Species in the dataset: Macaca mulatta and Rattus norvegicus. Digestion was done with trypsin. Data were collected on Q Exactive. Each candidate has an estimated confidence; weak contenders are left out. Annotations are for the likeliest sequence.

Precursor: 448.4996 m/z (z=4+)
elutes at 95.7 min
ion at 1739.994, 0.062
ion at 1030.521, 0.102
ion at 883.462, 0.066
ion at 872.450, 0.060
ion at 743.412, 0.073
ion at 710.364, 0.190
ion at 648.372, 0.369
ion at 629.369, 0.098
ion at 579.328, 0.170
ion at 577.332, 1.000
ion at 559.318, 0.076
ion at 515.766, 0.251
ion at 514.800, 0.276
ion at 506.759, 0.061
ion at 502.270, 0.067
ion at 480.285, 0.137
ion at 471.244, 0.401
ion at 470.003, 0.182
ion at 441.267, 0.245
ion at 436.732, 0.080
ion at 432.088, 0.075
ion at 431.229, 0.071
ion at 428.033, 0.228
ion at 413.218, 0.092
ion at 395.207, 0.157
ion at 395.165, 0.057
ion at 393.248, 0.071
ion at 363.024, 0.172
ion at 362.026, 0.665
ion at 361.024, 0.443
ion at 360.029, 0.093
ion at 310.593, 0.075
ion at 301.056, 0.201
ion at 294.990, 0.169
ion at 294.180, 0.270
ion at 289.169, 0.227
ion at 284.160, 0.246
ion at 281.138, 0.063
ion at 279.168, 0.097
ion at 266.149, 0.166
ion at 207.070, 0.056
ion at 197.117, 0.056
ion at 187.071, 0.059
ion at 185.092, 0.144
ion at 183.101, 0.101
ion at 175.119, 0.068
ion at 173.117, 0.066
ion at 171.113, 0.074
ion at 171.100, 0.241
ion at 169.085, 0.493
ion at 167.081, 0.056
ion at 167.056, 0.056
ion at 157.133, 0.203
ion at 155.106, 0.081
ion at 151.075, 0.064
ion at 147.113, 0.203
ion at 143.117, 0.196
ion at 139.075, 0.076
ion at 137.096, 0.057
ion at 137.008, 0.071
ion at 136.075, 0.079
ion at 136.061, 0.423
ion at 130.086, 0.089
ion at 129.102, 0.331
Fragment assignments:
147.113 → y1
294.180 → y2
393.248 → y3
480.285 → y4
577.332 → y5
289.169 → y5++
648.372 → y6
629.369 → b6
743.412 → b8
872.450 → b9
436.732 → b9++
1030.521 → b11
515.766 → b11++
129.102 → y1-H2O
130.086 → y1-NH3
559.318 → y5-H2O
471.244 → b10-H2O++
506.759 → b11-H2O++
266.149 → internal-PSV-H2O
284.160 → internal-PSV
431.229 → internal-PSVF
Potential peptides:
- RKTTAAGGESALAPSVFK (99%)
Molecular formula: C78H131N23O25
Monoisotopic mass: 1789.9686 Da
Error: +0.4 ppm
Matched intensity: 40%
Backbone bonds with an ion: 10 of 17
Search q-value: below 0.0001